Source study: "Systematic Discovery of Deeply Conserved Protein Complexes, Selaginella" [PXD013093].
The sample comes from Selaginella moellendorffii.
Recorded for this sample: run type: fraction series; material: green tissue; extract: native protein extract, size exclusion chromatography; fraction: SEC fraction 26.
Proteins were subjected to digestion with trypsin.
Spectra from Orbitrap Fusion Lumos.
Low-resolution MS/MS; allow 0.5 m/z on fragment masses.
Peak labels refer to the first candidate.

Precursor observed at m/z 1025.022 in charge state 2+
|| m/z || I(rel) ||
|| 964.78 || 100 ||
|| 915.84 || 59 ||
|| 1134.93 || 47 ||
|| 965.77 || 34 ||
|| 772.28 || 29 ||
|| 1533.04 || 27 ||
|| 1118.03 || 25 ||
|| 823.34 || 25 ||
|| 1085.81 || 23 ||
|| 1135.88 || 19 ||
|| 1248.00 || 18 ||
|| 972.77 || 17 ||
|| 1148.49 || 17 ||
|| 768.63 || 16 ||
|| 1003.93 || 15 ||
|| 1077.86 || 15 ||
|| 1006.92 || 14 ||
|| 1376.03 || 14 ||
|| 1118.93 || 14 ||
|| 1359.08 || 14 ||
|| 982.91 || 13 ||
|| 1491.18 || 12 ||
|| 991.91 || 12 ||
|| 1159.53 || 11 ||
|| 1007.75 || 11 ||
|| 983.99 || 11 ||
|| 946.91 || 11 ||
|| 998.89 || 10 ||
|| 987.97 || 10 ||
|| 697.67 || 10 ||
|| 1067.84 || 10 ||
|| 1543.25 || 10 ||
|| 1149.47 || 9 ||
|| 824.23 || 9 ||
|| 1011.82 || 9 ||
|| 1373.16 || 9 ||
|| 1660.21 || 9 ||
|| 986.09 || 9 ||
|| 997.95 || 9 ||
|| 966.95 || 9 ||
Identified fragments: 697.67 is y6 | 768.63 is y7 | 964.78 is y9 | 1077.86 is y10 | 1134.93 is y11 | 1248.00 is y12 | 1376.03 is y13 | 1491.18 is y14 | 915.84 is b9 | 972.77 is b10 | 1085.81 is b11 | 1660.21 is b17 | 1067.84 is b11-H2O | 965.77 is y9 M+1 | 1135.88 is y11 M+1
Possible sequences:
#1 SAEEAADQLGLPVAGIHWGK: probable, 90%
Formula: C91H141N25O29
Monoisotopic mass: 2048.0327 Da
Explained intensity: 54%
Cleavages seen: 9 of 19
Measured neutral mass: 2048.029 Da
Order not shown by the fragments: S1-A6, P12-V13, G15-H17, W18-K20